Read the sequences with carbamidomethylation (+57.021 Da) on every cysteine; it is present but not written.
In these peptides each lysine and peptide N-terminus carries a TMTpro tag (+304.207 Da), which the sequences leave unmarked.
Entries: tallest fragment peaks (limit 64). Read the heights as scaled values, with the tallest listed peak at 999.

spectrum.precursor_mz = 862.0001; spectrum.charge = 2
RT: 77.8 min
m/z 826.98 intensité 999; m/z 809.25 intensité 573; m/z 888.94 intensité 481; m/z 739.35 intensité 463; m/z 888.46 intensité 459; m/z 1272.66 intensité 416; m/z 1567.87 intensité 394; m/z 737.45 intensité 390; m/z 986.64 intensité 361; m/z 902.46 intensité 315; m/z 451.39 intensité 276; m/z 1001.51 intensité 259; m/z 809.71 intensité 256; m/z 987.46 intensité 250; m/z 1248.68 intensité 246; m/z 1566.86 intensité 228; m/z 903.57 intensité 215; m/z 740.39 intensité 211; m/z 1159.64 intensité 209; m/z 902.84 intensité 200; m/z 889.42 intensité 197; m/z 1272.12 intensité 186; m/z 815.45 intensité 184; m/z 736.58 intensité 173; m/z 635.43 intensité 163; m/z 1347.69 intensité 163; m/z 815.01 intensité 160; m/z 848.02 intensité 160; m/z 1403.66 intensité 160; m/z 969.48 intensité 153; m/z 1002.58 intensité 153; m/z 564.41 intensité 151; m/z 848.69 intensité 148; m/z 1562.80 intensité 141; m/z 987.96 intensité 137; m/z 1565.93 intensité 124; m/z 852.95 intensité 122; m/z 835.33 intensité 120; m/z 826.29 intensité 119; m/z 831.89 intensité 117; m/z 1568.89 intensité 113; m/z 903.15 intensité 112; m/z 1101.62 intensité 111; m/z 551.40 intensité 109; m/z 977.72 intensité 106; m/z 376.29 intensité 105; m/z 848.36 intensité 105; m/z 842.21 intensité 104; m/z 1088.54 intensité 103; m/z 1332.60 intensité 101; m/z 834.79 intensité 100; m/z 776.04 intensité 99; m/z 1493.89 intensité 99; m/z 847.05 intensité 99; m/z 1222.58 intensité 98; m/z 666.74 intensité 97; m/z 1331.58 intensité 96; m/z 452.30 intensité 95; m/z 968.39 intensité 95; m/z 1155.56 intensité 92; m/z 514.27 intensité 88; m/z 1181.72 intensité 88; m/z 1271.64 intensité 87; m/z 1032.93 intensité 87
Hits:
1. AVFDSYTAIK - 99%
Elemental formula: C68[13C]14H129N13[15N]4O22
Monoisotopic mass: 1721.9849 Da
Precursor mass error: +0.4 ppm
Matched intensity: 27%
From protein: Pyruvate, phosphate dikinase (KY5_2558, A0A291Q7S1)
Neutral mass: 1721.986 Da
Stretches of unproven order: S5-Y6
Peak assignments: 376.29 (b1) | 451.39 (y1) | 452.30 (y1 M+1) | 551.40 (y7^2) | 564.41 (y2) | 635.43 (y3) | 736.58 (y4) | 737.45 (b4) | 852.95 (prec-18^2) | 969.48 (b6-18) | 986.64 (y6) | 1088.54 (b7) | 1101.62 (y7) | 1159.64 (b8) | 1248.68 (y8) | 1272.66 (b9) | 1347.69 (y9)

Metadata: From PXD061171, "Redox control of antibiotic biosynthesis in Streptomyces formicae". The specimen is from Streptomyces formicae. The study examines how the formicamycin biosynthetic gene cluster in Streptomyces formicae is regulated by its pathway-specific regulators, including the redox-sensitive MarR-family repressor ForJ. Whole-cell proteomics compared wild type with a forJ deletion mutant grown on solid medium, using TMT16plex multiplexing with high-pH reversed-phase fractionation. Experimental condition: material: whole-cell biomass; medium: SFM agar; time: 5 days growth. Proteolytic enzyme: trypsin. The spectra come from Orbitrap Eclipse, and fragmentation was by CID. Fragment tolerance: 0.5 m/z.